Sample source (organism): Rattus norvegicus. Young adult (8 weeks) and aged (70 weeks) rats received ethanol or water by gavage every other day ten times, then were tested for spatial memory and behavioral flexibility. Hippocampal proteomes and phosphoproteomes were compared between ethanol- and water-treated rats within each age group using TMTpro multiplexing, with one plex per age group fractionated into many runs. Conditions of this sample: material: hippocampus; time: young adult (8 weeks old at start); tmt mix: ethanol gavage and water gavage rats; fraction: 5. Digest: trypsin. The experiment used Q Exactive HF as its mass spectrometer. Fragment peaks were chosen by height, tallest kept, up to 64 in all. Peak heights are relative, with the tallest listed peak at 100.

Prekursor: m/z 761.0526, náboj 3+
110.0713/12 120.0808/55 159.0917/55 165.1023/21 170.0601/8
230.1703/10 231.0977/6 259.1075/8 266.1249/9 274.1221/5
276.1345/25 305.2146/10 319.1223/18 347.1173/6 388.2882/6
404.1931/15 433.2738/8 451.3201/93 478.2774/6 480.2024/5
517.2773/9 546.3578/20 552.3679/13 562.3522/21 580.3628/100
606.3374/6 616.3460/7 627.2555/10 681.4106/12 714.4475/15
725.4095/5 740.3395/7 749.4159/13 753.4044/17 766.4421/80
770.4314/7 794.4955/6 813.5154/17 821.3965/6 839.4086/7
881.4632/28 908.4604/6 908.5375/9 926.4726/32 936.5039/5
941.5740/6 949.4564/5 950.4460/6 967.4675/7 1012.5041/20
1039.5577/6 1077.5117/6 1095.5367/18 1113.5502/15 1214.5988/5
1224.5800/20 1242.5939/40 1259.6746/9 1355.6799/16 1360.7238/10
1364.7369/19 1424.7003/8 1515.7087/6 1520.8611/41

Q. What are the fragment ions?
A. [(110.0713, "H immonium"), (120.0808, "F immonium"), (159.0917, "W immonium"), (231.0977, "int(TE)"), (259.1075, "b2-NH3"), (266.1249, "int(HQ)"), (274.1221, "int(LC[Carbamidomethyl])"), (276.1345, "b2"), (305.2146, "cleaved tag"), (319.1223, "int(C[Carbamidomethyl]W-CO)"), (347.1173, "int(C[Carbamidomethyl]W)"), (404.1931, "b3"), (451.3201, "y1"), (478.2774, "int(QLVH)"), (517.2773, "b4"), (562.3522, "y2-H2O"), (580.3628, "y2"), (616.3460, "b5"), (725.4095, "a6"), (749.4159, "y3-NH3"), (753.4044, "b6"), (766.4421, "y3"), (881.4632, "b7"), (908.4604, "y4-H2O"), (926.4726, "y4"), (1012.5041, "b8"), (1039.5577, "y5"), (1095.5367, "b9-H2O"), (1113.5502, "b9"), (1214.5988, "a10"), (1224.5800, "b10-H2O"), (1242.5939, "b10"), (1355.6799, "b11"), (1515.7087, "b12")]

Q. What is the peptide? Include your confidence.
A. FQQLVHQMTELC[Carbamidomethyl]WEK[TMTpro]
Estimated confidence: 99%